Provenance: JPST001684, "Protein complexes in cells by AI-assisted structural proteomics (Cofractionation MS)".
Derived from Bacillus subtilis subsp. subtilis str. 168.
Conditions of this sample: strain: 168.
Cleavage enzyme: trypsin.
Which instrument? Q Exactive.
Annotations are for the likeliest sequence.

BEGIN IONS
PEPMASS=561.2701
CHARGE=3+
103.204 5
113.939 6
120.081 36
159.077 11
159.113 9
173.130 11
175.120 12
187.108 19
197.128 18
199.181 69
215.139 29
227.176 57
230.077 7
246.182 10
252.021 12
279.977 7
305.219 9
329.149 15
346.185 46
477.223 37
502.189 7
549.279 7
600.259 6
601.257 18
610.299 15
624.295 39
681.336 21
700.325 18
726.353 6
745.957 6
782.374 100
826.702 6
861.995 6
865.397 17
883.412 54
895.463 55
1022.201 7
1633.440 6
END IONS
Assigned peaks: 175.120 [y_1 +R] | 346.185 [y_3 +GN] | 477.223 [y_4 +M] | 624.295 [y_5 +F] | 782.374 [y_7 +GT] | 883.412 [y_8 +T] | 187.108 [b_2 +VS] | 601.257 [b_6] | 700.325 [b_7 +V] | 865.397 [y_8-H2O] | 159.113 [a_2] | 159.077 [TG internal] | 230.077 [ND internal] | 329.149 [NDV internal] | 120.081 [imm. F]
Potential peptides:
- VSGQNDVVTGTFMGNR (secure)
Modifications: none; Theoretical neutral mass: 1680.7890 Da; Error: -0.3 ppm; Matched intensity: 54%; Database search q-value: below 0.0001; Protein: Surfactin synthase subunit 1 (srfAA, P27206); Taxon: Bacillus subtilis; Observed mass: 1680.788 Da